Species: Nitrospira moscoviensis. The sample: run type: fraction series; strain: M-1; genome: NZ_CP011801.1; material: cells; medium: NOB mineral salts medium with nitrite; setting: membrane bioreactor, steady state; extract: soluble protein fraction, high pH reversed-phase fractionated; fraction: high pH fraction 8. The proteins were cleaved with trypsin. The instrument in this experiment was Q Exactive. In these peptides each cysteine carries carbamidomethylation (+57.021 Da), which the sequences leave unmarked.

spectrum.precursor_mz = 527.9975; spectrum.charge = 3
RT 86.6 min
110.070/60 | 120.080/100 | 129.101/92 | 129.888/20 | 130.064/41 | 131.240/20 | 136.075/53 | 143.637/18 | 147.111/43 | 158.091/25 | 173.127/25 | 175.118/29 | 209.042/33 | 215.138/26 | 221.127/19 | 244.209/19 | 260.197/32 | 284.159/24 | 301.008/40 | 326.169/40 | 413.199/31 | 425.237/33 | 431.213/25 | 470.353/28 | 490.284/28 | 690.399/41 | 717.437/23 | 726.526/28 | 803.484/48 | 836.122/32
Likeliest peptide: IKPDLVLLSLTEIK
Probability: 0.90
Other contenders: none
PTMs: none; Intensity explained: 26%; Cleavages seen: 5 of 13; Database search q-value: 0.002; Protein match: Putative Regulatory protein, MerR family (NITMOv2_0130, A0A0K2G6L3); Neutral mass: 1580.971 Da; Order not fixed by the main ion series: I1-L7, S9-L10, T11-E12
Marked peaks:
  129.10 y1-H2O+
  803.48 y7+
  147.11 y1+
  690.40 y6+
  260.20 y2+
  490.28 y4+